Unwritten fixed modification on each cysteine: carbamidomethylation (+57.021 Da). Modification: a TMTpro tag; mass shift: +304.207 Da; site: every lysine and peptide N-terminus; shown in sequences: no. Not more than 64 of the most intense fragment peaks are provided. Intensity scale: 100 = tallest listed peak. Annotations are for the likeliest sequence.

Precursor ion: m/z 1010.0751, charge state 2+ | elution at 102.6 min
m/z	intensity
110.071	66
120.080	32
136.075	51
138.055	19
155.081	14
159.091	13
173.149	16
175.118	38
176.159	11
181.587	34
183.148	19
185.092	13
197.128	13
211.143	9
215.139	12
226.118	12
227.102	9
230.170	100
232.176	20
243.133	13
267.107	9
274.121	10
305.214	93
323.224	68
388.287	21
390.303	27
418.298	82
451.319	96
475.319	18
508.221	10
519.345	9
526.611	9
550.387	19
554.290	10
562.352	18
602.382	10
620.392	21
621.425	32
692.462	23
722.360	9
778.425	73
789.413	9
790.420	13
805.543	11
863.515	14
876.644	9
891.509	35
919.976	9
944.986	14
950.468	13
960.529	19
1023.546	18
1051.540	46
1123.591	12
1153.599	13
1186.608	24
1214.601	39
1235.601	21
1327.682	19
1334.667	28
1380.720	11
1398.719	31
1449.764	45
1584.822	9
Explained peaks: 136.075 Y immonium, 305.214 whole tag, 390.303 a1, 418.298 b1, 451.319 y1, 475.319 b2, 508.221 CYIA internal, 550.387 y2, 562.352 b3, 621.425 y3, 692.462 y4, 778.425 b5, 805.543 y5, 863.515 a6, 891.509 b6, 1023.546 a7, 1051.540 b7, 1186.608 a8, 1214.601 b8, 1327.682 b9, 1380.720 b10-18, 1398.719 b10, 1584.822 y12-17
Best hit: LGSTDLCYIAAVK (99%)
PTMs: only the fixed ones | Formula: C78[13C]14H153N17[15N]4O26S | Share of listed intensity explained: 49% | Cleavages seen: 11 of 12 | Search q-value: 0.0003 | Measured neutral mass: 2018.136 Da | Order not shown by the fragments: T4-D5

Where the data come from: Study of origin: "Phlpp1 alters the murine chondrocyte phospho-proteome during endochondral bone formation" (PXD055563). Organism: Mus musculus. Sample conditions: material: chondrocytes; extract: total protein (unenriched); fraction: 01. Protease used: trypsin. Instrument | Orbitrap Fusion Lumos.